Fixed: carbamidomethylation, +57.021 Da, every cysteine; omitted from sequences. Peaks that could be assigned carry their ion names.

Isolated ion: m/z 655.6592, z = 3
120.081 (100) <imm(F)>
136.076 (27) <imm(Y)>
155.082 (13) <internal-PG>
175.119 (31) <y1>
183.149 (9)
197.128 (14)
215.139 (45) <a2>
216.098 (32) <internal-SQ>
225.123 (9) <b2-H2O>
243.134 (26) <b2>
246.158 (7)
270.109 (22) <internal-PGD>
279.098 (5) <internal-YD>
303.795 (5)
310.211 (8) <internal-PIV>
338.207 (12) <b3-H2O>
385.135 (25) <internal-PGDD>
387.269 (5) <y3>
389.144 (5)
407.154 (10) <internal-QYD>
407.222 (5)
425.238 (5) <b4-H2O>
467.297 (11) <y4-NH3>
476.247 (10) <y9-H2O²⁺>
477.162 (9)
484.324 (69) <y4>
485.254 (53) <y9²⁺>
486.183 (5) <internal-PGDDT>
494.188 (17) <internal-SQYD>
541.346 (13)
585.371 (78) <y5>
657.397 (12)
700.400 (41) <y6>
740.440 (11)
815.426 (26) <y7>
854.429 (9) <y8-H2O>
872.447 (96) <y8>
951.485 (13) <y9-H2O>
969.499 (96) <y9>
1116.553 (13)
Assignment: ELLSQYDFPGDDTPIVR
Confidence: almost certain
Modifications: none; Molecular formula: C88H133N21O30; Calculated mass: 1963.9527 Da; Error: +1.5 ppm; Cleavages seen: 9 of 16; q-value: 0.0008; Source protein: Elongation factor Tu (tufA, P0A6N3); Location: 156-172; Stretches of unproven order: E1-L2, L3-F8, I15-V16

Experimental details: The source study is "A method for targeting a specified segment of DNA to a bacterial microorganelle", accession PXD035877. Sample species: Escherichia coli. Protease used: trypsin. These are HCD spectra.